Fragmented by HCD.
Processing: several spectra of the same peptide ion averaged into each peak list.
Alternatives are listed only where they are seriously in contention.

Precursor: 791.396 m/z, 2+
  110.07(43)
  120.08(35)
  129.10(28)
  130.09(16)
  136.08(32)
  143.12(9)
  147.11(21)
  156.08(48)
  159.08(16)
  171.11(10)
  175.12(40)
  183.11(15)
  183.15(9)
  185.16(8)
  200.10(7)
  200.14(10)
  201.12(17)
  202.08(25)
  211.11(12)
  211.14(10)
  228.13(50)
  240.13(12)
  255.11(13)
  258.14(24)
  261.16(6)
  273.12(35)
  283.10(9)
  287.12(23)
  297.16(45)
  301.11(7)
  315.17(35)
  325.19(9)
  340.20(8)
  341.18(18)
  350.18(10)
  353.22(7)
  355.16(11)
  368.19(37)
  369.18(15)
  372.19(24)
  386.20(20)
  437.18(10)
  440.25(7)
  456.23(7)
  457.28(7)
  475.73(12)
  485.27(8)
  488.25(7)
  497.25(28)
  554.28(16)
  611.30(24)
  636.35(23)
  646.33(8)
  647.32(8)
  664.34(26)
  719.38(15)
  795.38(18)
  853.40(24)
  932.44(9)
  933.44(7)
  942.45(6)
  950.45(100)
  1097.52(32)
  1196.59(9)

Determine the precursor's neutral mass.
Result 1580.777 Da; calc: (m/z − 1.00728) × 2.

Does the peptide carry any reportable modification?
None.

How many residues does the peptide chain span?
16 residues.

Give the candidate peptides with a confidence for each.
LNSAVFPGGQGGPLMH
Certainty: very strong

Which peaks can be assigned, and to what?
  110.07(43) immonium H
  120.08(35) immonium F
  129.10(28) n/a
  130.09(16) n/a
  136.08(32) n/a
  143.12(9) int. AV-CO
  147.11(21) n/a
  156.08(48) y1
  159.08(16) int. SA
  171.11(10) int. AV
  175.12(40) n/a
  183.11(15) n/a
  183.15(9) int. PL-CO
  185.16(8) n/a
  200.10(7) n/a
  200.14(10) a2
  201.12(17) n/a
  202.08(25) int. NS
  211.11(12) b2-NH3
  211.14(10) int. PL
  228.13(50) b2
  240.13(12) int. SAV-H2O
  255.11(13) int. NSA-H2O
  258.14(24) int. SAV
  261.16(6) n/a
  273.12(35) int. NSA
  283.10(9) n/a
  287.12(23) y2
  297.16(45) b3-H2O
  301.11(7) n/a
  315.17(35) b3
  325.19(9) int. GGPL
  340.20(8) n/a
  341.18(18) n/a
  350.18(10) n/a
  353.22(7) n/a
  355.16(11) n/a
  368.19(37) b4-H2O
  369.18(15) b4-NH3
  372.19(24) int. NSAV
  386.20(20) b4
  437.18(10) n/a
  440.25(7) n/a
  456.23(7) n/a
  457.28(7) a5
  475.73(12) y10²⁺
  485.27(8) b5
  488.25(7) n/a
  497.25(28) y4
  554.28(16) y5
  611.30(24) y6
  636.35(23) n/a
  646.33(8) n/a
  647.32(8) n/a
  664.34(26) n/a
  719.38(15) n/a
  795.38(18) n/a
  853.40(24) y9
  932.44(9) n/a
  933.44(7) n/a
  942.45(6) n/a
  950.45(100) y10
  1097.52(32) y11
  1196.59(9) y12

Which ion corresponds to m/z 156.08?
What appears at m/z 156.08 is y1, namely the last residue (H), charge 1+.

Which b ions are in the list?
b2, b3, b4 and b5.